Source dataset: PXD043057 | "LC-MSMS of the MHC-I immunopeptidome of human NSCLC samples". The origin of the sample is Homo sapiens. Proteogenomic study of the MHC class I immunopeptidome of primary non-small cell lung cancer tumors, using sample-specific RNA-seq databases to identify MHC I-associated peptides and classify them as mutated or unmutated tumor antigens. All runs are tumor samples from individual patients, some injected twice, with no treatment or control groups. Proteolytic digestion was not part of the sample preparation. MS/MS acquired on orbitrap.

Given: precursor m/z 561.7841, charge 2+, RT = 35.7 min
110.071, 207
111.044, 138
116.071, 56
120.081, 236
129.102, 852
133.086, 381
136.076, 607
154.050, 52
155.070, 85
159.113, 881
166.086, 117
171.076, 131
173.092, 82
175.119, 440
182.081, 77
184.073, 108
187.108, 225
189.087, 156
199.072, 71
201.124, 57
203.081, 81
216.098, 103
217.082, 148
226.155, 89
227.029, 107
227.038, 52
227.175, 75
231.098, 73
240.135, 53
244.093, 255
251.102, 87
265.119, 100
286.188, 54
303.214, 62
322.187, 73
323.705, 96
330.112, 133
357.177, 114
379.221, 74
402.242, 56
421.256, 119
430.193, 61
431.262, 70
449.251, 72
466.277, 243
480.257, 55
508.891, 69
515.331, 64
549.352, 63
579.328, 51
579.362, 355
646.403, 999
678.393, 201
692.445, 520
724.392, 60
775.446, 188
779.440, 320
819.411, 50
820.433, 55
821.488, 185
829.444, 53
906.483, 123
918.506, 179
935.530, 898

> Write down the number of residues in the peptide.
Its length is 9 residues.

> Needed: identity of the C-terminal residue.
Arginine (R)

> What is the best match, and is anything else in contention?
ESMEPKVFR 99%

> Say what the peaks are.
y5: 646.403
y1: 175.119
Imm-F: 120.081
y6: 775.446
a2: 189.087
b2: 217.082
b3-H2O: 330.112
y7: 906.483
y3: 421.256
y5++: 323.705
y6-H2O++: 379.221
y2: 322.187
b2-H2O: 199.072
y4: 549.352
Probable co-eluting peptide: SVNELIYKR (2+), giving b2 187.108, y2 303.214, b4 430.193, y3 466.277, y4 579.362, y5 692.445, y6 821.488, y7 935.530